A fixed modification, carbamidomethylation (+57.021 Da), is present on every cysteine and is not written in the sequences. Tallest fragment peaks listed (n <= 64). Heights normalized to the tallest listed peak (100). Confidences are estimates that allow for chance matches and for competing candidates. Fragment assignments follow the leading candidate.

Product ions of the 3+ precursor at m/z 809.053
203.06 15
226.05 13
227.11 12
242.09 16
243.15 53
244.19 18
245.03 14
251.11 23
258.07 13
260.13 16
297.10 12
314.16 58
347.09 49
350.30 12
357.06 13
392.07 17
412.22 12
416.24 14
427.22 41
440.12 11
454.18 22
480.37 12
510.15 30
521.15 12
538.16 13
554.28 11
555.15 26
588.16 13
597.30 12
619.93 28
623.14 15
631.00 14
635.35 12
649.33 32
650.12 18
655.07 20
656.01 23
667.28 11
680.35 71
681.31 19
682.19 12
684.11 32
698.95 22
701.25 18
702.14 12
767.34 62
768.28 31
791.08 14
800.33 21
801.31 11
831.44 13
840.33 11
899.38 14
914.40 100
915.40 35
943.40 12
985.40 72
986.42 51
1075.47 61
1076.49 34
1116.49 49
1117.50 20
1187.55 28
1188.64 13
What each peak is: 260.13: y2 | 347.09: y3 | 510.15: y4 | 623.14: y5 | 680.35: y6 | 767.34: y7 | 914.40: y8 | 985.40: y9 | 1116.49: y10 | 1187.55: y11 | 243.15: b2 | 314.16: b3 | 427.22: b4 | 555.15: b5 | 684.11: b6 | 831.44: b7 | 1075.47: b9 | 619.93: b10²⁺ | 655.07: b11²⁺ | 242.09: y2-H2O | 226.05: b2-NH3 | 297.10: b3-NH3 | 943.40: b8-NH3 | 538.16: b5-NH3 or b9²⁺ | 681.31: y6 13C | 768.28: y7 13C | 915.40: y8 13C | 986.42: y9 13C | 1076.49: b9 13C | 1117.50: y10 13C | 1188.64: y11 13C
Interpretation: NQALQEFEDYAMAFSGLYSLK
Match confidence: 99%
Mods: none
Formula: C110H161N25O35S
Monoisotopic mass: 2424.1308 Da
Explained intensity: 69%
From protein: Tryptophan synthase alpha chain (trpA, P07601)
Protein's organism: Bacillus subtilis
Residues whose order the peaks leave open: N1-Q2, E8-D9, L20-K21

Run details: Sample origin: Bacillus subtilis subsp. subtilis NCIB 3610 = ATCC 6051 = DSM 10. Recorded for this sample: strain: NCIB 3610; material: pellicle biofilm cells; time: 32 h. Digestion of the proteins employed trypsin. Fragmentation used: HCD. MS2 resolution: low (0.5 m/z tolerance).